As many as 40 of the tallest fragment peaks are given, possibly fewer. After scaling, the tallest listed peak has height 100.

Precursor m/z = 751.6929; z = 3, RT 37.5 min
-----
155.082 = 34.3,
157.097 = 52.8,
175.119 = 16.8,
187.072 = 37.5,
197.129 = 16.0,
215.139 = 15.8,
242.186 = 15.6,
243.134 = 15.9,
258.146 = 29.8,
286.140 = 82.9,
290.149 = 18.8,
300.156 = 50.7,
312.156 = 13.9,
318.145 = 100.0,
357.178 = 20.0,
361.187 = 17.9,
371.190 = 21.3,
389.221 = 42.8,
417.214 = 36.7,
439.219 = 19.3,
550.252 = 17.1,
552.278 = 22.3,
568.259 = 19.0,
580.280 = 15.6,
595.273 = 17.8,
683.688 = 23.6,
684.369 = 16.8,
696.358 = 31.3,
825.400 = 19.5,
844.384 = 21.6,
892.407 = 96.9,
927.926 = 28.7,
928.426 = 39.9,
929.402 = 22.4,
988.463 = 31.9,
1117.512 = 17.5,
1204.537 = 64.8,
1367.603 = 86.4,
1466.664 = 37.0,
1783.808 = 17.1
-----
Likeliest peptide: VGEIAPGYVYSEYEKEYEK
Match confidence: confident, 99%
Close rivals: none in contention
Mods: none; Chemical formula: C104H149N21O35; Monoisotopic mass: 2252.0525 Da; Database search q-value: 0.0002; Precursor neutral mass: 2252.057 Da; Residues whose order the peaks leave open: V1-G2, P6-Y8, Y17-K19
Peak labels: 439.22 y3, 568.26 y4, 696.36 y5, 825.40 y6, 988.46 y7, 1117.51 y8, 1204.54 y9, 1367.60 y10, 1466.66 y11, 1783.81 y14, 892.41 y14(2+), 927.93 y15(2+), 157.10 b2, 286.14 b3, 550.25 y4-H2O, 258.15 a3, 155.08 int(PG), 187.07 int(GE), 215.14 int(EI-CO), 243.13 int(EI), 300.16 int(GEI), 318.15 int(PGY), 371.19 int(GEIA), 417.21 int(PGYV), 580.28 int(PGYVY), 928.43 y15(2+)+i

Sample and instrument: Sample origin: Sus scrofa domesticus. Recorded for this sample: material: decellularized heart extracellular matrix hydrogel. The proteins underwent trypsin digestion. Precursors were fragmented using HCD; instrument: Q Exactive HF.